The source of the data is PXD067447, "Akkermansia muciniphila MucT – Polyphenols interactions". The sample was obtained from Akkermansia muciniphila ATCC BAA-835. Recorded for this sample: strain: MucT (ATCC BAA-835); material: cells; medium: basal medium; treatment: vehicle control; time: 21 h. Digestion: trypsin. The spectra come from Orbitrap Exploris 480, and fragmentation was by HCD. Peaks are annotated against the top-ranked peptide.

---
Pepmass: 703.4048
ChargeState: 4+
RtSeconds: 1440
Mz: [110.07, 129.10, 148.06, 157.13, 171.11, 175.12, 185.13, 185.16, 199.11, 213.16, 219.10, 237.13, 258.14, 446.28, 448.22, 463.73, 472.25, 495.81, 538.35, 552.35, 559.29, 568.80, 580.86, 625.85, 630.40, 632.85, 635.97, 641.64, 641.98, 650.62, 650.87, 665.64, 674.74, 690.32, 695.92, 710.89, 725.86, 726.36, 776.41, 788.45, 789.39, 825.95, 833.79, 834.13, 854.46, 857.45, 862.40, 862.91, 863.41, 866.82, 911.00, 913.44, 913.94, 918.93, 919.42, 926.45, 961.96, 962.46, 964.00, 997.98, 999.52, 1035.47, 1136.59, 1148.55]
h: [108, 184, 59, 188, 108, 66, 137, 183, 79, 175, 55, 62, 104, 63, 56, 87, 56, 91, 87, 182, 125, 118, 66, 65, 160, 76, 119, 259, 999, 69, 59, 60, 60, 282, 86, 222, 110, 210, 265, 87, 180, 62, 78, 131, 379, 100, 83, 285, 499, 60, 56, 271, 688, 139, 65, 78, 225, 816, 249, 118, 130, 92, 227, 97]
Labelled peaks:
- 110.07: imm(H)
- 175.12: y1
- 185.16: a2
- 213.16: b2
- 463.73: y8++
- 472.25: y4
- 495.81: b9++
- 552.35: b10++
- 559.29: y5
- 568.80: y10++
- 580.86: b11++
- 630.40: b12++
- 632.85: y11++
- 674.74: b19+++
- 690.32: y6
- 695.92: b13++
- 710.89: y13++
- 776.41: y14++
- 789.39: y7
- 825.95: y15++
- 833.79: y23+++
- 834.13: y23+++ isotope
- 854.46: y16++
- 866.82: y24+++
- 911.00: y17++
- 926.45: y8
- 1136.59: y10
Peptide: VIVHGKKDLIGVMGVKPIHVMSPAER - almost certain
PTMs: none | Precursor error: +2.8 ppm | Bond coverage: 15 of 25 | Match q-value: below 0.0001 | Protein match: Peptidase M42 family protein (Amuc_0867, B2UQG5) | Taxon: Akkermansia muciniphila | Order not shown by the fragments: V1-I2, H4-L9, G14-V15, P17-I18, P23-E25